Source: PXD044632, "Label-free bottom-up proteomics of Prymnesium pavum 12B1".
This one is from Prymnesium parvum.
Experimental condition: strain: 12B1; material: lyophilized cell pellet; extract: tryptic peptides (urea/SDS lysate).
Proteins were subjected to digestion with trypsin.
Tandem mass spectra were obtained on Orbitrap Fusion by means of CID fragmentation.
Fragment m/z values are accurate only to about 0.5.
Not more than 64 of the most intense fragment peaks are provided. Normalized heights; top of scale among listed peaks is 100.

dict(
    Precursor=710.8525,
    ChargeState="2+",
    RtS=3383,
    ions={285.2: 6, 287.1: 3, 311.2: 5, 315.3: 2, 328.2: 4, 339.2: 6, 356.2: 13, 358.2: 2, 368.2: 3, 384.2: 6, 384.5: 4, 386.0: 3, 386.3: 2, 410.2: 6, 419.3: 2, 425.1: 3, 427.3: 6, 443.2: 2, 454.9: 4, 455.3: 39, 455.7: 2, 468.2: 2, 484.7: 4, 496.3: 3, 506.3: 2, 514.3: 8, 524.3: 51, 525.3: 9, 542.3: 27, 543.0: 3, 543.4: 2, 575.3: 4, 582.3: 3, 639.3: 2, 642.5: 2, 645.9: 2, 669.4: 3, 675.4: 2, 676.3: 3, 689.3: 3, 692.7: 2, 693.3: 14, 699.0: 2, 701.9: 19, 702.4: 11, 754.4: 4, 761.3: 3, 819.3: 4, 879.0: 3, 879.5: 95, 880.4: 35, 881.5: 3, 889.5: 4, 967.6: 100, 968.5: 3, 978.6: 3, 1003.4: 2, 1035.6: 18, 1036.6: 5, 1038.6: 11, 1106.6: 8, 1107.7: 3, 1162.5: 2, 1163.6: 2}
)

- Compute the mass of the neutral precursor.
  Computed: 1419.690 Da. Method: (m/z − 1.00728) × 2.

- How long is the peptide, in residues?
  Number of residues: 15.

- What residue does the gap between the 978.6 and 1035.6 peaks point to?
  Gap 57.0: glycine (G), residue mass 57.0.

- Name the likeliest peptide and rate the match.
  GEGAAGVPLSYANSK
How sure: 99%

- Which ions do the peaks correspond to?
  287.1  a4
315.3  b4
358.2  a5
368.2  b5-H2O
386.3  b5
419.3  y4
425.1  b6-H2O
443.2  b6
524.3  b7-H2O
525.3  b7-H2O 13C
542.3  b7
582.3  y5
639.3  b8
669.4  y6
701.9  precursor-H2O^2
879.5  y8
880.4  y8 13C
978.6  y9
1035.6  y10
1036.6  y10 13C
1106.6  y11
1107.7  y11 13C